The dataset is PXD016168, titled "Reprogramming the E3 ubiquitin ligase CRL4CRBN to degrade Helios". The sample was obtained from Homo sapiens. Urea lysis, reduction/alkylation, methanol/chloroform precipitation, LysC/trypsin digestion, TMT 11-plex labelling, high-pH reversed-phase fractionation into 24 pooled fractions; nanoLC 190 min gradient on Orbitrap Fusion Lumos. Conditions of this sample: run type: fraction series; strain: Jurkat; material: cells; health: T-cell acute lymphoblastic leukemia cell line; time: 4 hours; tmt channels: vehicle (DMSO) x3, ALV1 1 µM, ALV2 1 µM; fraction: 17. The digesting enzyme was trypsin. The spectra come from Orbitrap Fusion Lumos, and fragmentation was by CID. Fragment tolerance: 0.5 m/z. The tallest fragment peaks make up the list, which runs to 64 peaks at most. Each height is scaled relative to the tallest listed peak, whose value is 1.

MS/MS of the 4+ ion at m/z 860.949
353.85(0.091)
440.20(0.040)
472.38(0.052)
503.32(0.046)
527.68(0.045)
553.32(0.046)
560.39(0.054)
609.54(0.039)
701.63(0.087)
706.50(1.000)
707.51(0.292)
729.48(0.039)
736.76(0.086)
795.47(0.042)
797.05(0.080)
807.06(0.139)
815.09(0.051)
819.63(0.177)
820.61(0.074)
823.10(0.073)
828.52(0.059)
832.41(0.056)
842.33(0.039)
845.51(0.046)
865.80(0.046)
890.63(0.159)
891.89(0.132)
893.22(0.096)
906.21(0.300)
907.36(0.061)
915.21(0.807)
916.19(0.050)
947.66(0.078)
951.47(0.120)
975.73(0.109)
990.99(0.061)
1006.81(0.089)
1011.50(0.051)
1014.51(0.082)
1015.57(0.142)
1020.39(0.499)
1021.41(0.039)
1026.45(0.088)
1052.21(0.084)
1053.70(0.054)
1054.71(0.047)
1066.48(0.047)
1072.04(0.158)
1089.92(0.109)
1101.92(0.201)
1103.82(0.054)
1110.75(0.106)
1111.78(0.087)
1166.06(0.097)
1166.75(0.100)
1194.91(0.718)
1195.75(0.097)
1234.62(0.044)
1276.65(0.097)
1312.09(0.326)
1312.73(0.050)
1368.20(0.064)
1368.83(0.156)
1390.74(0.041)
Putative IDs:
  [TMT6plex]-TTGIVMDS[Formyl]GDGVTHTVPIYEGYALPHAILR (more likely than not, 80%)
  something else (less likely, 20%)
Peak assignments:
353.85(0.091) (y6++)
440.20(0.040) (n/a)
472.38(0.052) (y4)
503.32(0.046) (n/a)
527.68(0.045) (n/a)
553.32(0.046) (n/a)
560.39(0.054) (n/a)
609.54(0.039) (y5)
701.63(0.087) (b5)
706.50(1.000) (y6)
707.51(0.292) (y6 13C)
729.48(0.039) (n/a)
736.76(0.086) (y20+++)
795.47(0.042) (n/a)
797.05(0.080) (n/a)
807.06(0.139) (y14++)
815.09(0.051) (b14++)
819.63(0.177) (y7)
820.61(0.074) (y7 13C)
823.10(0.073) (n/a)
828.52(0.059) (n/a)
832.41(0.056) (n/a)
842.33(0.039) (n/a)
845.51(0.046) (n/a)
865.80(0.046) (b15++)
890.63(0.159) (y8)
891.89(0.132) (n/a)
893.22(0.096) (n/a)
906.21(0.300) (b16-H2O++)
907.36(0.061) (n/a)
915.21(0.807) (b16++)
916.19(0.050) (n/a)
947.66(0.078) (b7)
951.47(0.120) (n/a)
975.73(0.109) (y17++)
990.99(0.061) (n/a)
1006.81(0.089) (n/a)
1011.50(0.051) (n/a)
1014.51(0.082) (b27+++)
1015.57(0.142) (n/a)
1020.39(0.499) (b18++)
1021.41(0.039) (n/a)
1026.45(0.088) (y18++)
1052.21(0.084) (b28+++)
1053.70(0.054) (y9)
1054.71(0.047) (n/a)
1066.48(0.047) (n/a)
1072.04(0.158) (n/a)
1089.92(0.109) (b29+++)
1101.92(0.201) (b19++)
1103.82(0.054) (n/a)
1110.75(0.106) (y10)
1111.78(0.087) (y10 13C)
1166.06(0.097) (b20++)
1166.75(0.100) (n/a)
1194.91(0.718) (b21++)
1195.75(0.097) (n/a)
1234.62(0.044) (b10)
1276.65(0.097) (n/a)
1312.09(0.326) (b23++)
1312.73(0.050) (n/a)
1368.20(0.064) (b24++)
1368.83(0.156) (n/a)
1390.74(0.041) (b12)